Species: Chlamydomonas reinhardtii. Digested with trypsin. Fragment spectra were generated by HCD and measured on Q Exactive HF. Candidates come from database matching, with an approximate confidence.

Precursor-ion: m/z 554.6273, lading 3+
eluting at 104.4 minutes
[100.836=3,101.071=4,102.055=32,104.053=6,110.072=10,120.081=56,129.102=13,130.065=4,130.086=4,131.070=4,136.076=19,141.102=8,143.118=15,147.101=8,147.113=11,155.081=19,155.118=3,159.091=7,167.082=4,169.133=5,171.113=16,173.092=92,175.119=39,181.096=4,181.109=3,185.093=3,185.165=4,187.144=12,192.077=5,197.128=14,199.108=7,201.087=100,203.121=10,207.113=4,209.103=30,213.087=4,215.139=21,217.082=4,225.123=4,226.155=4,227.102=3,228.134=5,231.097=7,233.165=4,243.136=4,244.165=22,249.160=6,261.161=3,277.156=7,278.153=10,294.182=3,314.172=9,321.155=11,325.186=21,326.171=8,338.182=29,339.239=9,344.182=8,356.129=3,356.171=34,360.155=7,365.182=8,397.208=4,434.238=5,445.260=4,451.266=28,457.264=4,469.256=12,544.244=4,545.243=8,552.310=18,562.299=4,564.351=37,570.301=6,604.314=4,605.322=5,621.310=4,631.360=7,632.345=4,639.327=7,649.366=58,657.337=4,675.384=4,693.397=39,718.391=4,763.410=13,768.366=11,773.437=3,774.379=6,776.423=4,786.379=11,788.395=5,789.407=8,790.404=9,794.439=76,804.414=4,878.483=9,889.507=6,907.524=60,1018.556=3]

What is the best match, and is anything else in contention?
#1 AHFITSELNPTLYR	99%

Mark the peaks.
649.366 [y5], 120.081 [immonium F], 175.119 [y1], 356.171 [b3], 102.055 [immonium E], 209.103 [b2], 338.182 [y2], 451.266 [y3], 325.186 [y5(2+)], 136.076 [immonium Y], 552.310 [y4], 763.410 [y6], 469.256 [b4], 768.366 [b7-H2O], 786.379 [b7], 321.155 [y2-NH3], 110.072 [immonium H], 639.327 [b6-H2O], 631.360 [y5-H2O], 570.301 [b5], 434.238 [y3-NH3], 657.337 [b6], 632.345 [y5-NH3], 181.109 [a2]

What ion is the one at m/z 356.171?
Ion: b3. m/z: 356.171. Corresponds to the first 3 residues (AHF), charge 1+.

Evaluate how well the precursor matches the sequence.
The error is +1.7 ppm relative to the theoretical m/z of 554.6264.

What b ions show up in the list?
b2, b3, b4, b5, b6 and b7.